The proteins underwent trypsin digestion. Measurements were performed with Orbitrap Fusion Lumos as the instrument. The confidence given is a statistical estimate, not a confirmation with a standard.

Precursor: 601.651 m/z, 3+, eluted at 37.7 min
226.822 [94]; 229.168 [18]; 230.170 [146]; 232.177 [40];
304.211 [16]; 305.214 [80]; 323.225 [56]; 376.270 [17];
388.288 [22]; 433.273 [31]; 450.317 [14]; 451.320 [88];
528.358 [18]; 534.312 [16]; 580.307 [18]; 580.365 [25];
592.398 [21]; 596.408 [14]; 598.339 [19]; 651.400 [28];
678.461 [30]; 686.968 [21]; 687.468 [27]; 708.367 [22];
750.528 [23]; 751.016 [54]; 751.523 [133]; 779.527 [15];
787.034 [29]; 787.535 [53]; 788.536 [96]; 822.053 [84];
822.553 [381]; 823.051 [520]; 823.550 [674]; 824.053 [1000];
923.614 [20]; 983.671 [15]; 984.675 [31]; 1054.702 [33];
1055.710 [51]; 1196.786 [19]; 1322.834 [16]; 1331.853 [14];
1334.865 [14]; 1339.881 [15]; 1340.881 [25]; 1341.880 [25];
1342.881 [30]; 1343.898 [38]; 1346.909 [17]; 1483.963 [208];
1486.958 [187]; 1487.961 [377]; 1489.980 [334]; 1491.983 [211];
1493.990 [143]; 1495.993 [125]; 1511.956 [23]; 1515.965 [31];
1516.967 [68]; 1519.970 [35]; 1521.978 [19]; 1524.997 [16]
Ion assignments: y1 +K(tmtpro) 451.320, y2 +E 580.365, y3 +A 651.400, b1 +(tmtpro)-Q 433.273, b2 +M(ox) 580.307, b3 +Q 708.367, whole tag 305.214
Proposed peptide: (tmtpro)-QM(ox)QMNAQAEK(tmtpro), 90%
PTMs: a TMTpro tag on the N-terminus, oxidation on M2 and a TMTpro tag on K10 | Molecular formula: C62[13C]14H129N17[15N]4O24S2 | Cleavages seen: 6 of 9 | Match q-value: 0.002 | Measured neutral mass: 1801.931 Da